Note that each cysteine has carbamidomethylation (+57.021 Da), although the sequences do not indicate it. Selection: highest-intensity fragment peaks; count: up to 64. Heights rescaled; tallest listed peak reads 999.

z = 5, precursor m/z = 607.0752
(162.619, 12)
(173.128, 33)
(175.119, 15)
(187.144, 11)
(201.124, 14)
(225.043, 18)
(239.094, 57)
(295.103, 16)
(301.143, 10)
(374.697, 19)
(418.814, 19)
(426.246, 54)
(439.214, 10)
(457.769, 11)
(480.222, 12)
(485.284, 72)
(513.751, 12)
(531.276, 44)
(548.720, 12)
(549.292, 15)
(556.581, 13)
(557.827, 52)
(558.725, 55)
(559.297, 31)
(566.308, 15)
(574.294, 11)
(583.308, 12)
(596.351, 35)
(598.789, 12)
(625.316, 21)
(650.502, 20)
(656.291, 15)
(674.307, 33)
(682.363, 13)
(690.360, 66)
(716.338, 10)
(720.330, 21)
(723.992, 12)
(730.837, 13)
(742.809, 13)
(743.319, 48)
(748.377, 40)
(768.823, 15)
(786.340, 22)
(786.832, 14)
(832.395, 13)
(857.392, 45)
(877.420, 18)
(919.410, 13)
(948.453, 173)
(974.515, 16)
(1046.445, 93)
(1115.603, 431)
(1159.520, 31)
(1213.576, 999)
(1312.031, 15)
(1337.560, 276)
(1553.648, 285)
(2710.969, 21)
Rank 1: YRPSSEHHNDNFSLSTIAEGS[+79.9663]HPNVR - 90%
Elemental formula: C125H188N41O46P; Precursor error: +0.9 ppm; Backbone bonds with an ion: 10 of 25; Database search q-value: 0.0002; Measured neutral mass: 3030.340 Da
Peak identities: 175.119 [y1]; 374.697 [y7-H3PO4²⁺]; 439.214 [y8-H3PO4²⁺]; 485.284 [y4]; 531.276 [y10-H3PO4²⁺]; 625.316 [y12-H3PO4²⁺]; 674.307 [y12²⁺]; 720.330 [b6]; 730.837 [y13²⁺]; 742.809 [b12²⁺]; 748.377 [y7-H3PO4]; 786.340 [b13²⁺]; 857.392 [b7]; 877.420 [y8-H3PO4]; 948.453 [y9-H3PO4]; 1046.445 [y9]; 1159.520 [y10]; 1337.560 [b11]; 1553.648 [b13-H2O]

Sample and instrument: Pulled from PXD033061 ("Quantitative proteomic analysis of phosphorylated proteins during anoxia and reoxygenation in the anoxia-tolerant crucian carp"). The biological source of the sample is Carassius carassius. Conditions of this sample: material: brain; extract: phosphopeptides (TiO2 enrichment). The proteins had been digested by trypsin. Instrument | Q Exactive.